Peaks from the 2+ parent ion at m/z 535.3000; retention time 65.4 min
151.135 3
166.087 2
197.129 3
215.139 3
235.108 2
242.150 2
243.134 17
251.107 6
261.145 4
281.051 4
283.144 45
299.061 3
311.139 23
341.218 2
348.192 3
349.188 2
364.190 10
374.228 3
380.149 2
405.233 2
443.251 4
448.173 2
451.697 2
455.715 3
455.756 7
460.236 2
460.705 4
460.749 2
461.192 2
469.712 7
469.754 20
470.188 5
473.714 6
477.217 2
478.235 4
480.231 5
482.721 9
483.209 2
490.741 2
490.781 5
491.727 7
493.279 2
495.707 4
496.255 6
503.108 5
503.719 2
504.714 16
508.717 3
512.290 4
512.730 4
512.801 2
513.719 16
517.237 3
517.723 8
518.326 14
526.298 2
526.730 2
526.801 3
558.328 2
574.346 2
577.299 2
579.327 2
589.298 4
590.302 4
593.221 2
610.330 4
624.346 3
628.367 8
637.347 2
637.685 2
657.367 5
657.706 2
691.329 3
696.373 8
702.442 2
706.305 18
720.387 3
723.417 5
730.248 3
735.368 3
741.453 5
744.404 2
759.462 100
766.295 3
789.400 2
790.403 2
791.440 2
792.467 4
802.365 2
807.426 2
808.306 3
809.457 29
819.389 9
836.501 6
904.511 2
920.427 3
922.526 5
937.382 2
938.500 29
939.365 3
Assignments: y2-H2O = 243.134; y2 = 261.145; a2 = 283.144; b2 = 311.139; internal YGK = 349.188; y3 = 374.228; b7 2+ = 405.233; internal SLLE = 443.251; b8-H2O 2+ = 460.749; b8 2+ = 469.754; b4 = 496.255; p-H2O 2+ = 526.298; p-H2O 2+ isotope = 526.801; y5 = 574.346; b6 = 696.373; y6 = 702.442; y7-H2O = 741.453; y7 = 759.462; b7-H2O = 791.440; b7 = 809.457; y8-H2O = 904.511; y8 = 922.526; b8 = 938.500
Possible sequences:
1) FYGKSLLEL 0.99
PTMs: none | Monoisotopic mass: 1068.5855 Da | Error: -0.1 ppm | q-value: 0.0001 | Protein: Nuclear autoantigenic sperm protein (NASP, P49321) | Residues whose order the peaks leave open: S5-L6
Probably mixed in: AYLLNLNHL, 2+, precursor 535.80. Ions: b2 = 235.108; b3 = 348.192; y5 = 610.330; y6 = 723.417; y7 = 836.501

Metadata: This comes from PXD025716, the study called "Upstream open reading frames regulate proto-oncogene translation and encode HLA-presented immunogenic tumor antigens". The analysed material came from Homo sapiens. Recorded for this sample: material: CD34-enriched hematopoietic progenitor cells from mobilized blood; clinical group: benign (no hematological malignancy); extract: HLA class I peptides (W6/32 immunoaffinity); method: nano-LC-MS/MS, Orbitrap Fusion Lumos, CID, positive. No protease digestion was performed before the peptides were measured. Fragmented by CID.